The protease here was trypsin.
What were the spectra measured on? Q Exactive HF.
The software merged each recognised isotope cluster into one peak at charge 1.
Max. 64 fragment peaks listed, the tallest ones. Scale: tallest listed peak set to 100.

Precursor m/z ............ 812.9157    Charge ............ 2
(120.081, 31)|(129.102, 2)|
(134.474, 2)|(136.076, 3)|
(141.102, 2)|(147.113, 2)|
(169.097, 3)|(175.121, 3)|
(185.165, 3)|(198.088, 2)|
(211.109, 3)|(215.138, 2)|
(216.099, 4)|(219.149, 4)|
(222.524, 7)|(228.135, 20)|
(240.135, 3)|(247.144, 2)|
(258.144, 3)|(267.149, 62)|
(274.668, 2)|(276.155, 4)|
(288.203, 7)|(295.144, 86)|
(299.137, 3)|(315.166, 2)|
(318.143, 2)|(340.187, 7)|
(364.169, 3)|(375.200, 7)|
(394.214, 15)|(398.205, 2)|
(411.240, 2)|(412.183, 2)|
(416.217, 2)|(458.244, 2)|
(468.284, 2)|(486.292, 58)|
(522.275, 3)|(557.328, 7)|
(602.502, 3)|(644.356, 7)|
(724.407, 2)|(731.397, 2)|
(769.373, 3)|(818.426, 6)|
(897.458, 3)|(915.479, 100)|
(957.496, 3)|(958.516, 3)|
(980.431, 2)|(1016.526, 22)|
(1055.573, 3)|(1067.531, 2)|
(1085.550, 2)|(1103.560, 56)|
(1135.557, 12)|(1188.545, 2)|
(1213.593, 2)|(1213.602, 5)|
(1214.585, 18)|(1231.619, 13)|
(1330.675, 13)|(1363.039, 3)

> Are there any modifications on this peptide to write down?
The answer is no.

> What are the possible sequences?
{"FFVQSTPSSSAPLEK": "high, 99%"}

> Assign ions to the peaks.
{"imm F": 120.081, "y1-H2O": 129.102, "int AP-CO": 141.102, "y1": 147.113, "int AP": 169.097, "int QS-H2O": 198.088, "int QS": 216.099, "int FV-CO": 219.149, "int VQ": 228.135, "int FV": 247.144, "y2-H2O": 258.144, "a2": 267.149, "y2": 276.155, "b2": 295.144, "int VQS": 315.166, "int PLE": 340.187, "int FVQ": 375.200, "b3": 394.214, "int VQST": 416.217, "y9++": 458.244, "y4-H2O": 468.284, "y4": 486.292, "b4": 522.275, "y5": 557.328, "y6": 644.356, "y7": 731.397, "y8": 818.426, "y9-H2O": 897.458, "y9": 915.479, "y10": 1016.526, "y11-H2O": 1085.550, "y11": 1103.560, "y12-H2O": 1213.602, "y12-NH3": 1214.585, "y12": 1231.619, "y13": 1330.675}

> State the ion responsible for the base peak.
Peak at m/z 915.479, assigned y9: the last 9 residues (PSSSAPLEK), charge 1+.

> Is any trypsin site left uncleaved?
No missed cleavages.

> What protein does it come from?
Calcium-transporting ATPase (SMACR_04583, A0A8S8ZYZ3), residues 980 to 994.